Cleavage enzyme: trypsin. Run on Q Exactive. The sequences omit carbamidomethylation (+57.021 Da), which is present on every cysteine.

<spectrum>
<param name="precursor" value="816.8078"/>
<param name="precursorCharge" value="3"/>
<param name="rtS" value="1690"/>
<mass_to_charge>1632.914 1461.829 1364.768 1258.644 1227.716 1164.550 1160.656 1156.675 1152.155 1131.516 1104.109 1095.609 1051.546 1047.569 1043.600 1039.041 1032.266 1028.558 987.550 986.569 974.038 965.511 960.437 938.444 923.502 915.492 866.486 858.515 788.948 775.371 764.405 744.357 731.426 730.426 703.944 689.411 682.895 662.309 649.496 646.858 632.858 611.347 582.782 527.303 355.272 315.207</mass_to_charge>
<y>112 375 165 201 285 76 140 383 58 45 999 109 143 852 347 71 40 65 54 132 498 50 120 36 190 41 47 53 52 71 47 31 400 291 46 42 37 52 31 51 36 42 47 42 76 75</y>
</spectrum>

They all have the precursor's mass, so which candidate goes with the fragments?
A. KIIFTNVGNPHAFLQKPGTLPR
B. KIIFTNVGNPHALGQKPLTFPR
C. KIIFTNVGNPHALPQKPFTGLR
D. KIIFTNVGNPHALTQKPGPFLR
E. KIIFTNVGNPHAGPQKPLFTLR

Option B. For the b and y ions, the match counts are 17 for A, 21 for B, 18 for C, 18 for D and 17 for E.

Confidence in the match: 99%
Explained peaks: 355.272: b3, 611.347: b11^2, 646.858: b12^2, 682.895: y12^2, 730.426: y6, 731.426: y13^2, 858.515: y7, 866.486: y16^2, 923.502: y17^2, 965.511: y18-NH3^2, 974.038: y18^2, 986.569: y8, 987.550: b9, 1039.041: y19-NH3^2, 1043.600: y9, 1047.569: y19^2, 1095.609: y20-NH3^2, 1104.109: y20^2, 1152.155: y21-NH3^2, 1156.675: y10, 1160.656: y21^2, 1227.716: y11, 1364.768: y12, 1461.829: y13, 1632.914: y15